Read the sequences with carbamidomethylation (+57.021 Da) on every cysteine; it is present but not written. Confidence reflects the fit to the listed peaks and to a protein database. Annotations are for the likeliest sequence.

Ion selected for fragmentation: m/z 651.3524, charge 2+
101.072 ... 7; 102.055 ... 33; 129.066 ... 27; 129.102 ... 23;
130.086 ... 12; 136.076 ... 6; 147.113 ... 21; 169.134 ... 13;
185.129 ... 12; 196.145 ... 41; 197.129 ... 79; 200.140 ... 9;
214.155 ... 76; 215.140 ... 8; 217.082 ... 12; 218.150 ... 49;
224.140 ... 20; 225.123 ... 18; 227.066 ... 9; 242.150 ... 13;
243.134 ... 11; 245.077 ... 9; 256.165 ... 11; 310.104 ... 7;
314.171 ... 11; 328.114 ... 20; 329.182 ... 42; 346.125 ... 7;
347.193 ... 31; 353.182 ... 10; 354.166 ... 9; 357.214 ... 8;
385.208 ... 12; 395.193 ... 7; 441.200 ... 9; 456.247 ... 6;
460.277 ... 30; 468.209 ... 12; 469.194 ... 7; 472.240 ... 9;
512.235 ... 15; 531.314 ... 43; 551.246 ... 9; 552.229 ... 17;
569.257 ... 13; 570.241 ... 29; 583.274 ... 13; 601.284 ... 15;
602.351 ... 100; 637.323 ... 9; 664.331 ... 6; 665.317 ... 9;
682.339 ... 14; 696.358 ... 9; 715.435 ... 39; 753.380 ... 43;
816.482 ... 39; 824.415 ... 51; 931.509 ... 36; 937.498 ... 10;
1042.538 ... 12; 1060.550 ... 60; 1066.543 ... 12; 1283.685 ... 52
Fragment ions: 147.113 -> y1 +K, 218.150 -> y2 +A, 347.193 -> y3 +E, 460.277 -> y4 +I, 531.314 -> y5 +A, 602.351 -> y6 +A, 715.435 -> y7 +I, 816.482 -> y8 +T, 931.509 -> y9 +D, 1060.550 -> y10 +E, 242.150 -> b2 +QI, 129.102 -> y1-H2O, 130.086 -> y1-NH3, 200.140 -> y2-H2O, 329.182 -> y3-H2O, 1042.538 -> y10-H2O, 224.140 -> b2-H2O, 225.123 -> b2-NH3, 353.182 -> b3-H2O, 354.166 -> b3-NH3, 468.209 -> b4-H2O, 469.194 -> b4-NH3, 569.257 -> b5-H2O, 570.241 -> b5-NH3, 682.339 -> b6-H2O, 753.380 -> b7-H2O, 824.415 -> b8-H2O, 937.498 -> b9-H2O, 1066.543 -> b10-H2O, 101.072 -> a1, 214.155 -> a2, 185.129 -> internal IA, 197.129 -> internal TI-H2O, 215.140 -> internal TI, 217.082 -> internal DT, 227.066 -> internal ED-H2O, 243.134 -> internal IE, 245.077 -> internal ED, 256.165 -> internal IAA, 314.171 -> internal AIE, 328.114 -> internal EDT-H2O, 346.125 -> internal EDT, 357.214 -> internal TIAA, 385.208 -> internal AAIE, 102.055 -> imm E
Plausible peptides:
- QIEDTIAAIEAK	confident
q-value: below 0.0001 | Protein match: RNA polymerase sigma factor WhiG (whiG, A0A0B7GXP6) | Protein positions: 113-124 | Observed mass: 1300.690 Da | Residues the ladder does not order: Q1-I2

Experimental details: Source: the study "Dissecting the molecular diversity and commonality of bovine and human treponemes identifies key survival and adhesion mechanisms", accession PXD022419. Experimental condition: organism: Treponema phagedenis; material: cell pellet. Protein digestion was performed with trypsin. Acquisition instrument: Q Exactive.